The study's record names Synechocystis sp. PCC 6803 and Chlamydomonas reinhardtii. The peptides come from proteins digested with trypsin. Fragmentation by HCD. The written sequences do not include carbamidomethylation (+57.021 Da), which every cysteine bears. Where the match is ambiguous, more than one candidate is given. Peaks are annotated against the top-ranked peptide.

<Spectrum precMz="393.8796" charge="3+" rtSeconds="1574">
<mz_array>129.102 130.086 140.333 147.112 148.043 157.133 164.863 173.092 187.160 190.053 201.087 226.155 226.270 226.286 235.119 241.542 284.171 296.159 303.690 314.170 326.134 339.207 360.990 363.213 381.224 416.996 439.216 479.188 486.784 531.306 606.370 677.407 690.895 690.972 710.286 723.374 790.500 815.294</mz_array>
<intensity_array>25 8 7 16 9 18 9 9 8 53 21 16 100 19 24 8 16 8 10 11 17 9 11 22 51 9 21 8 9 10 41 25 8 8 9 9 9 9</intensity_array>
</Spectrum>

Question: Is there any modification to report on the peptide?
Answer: Yes, namely acetylation on the N-terminus and oxidation on M1.

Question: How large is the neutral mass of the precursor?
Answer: That works out to 1178.617 Da: (m/z − 1.00728) × 3.

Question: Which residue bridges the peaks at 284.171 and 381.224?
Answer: The separation is 97.053, consistent with proline (P) at residue mass 97.053.

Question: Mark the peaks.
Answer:
- y1+, 147.11
- y2+, 284.17
- y3+, 381.22
- y5+, 606.37
- y5++, 303.69
- y6+, 677.41
- y6++, 339.21
- b1+, 190.05
- y1-H2O+, 129.10
- y1-NH3+, 130.09
- y3-H2O+, 363.21
- y9-H2O++, 486.78
- b3-CH4SO+, 326.13
- b4-CH4SO+, 439.22
- int EAI-H2O, 296.16
- int EAI, 314.17

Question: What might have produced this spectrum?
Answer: [Acetyl]-M[Oxidation]EAIAPKPHK
Confidence: high, 99%

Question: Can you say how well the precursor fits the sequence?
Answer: Error +4.4 ppm vs. calculated m/z 393.8779.

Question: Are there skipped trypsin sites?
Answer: Missed sites: 0.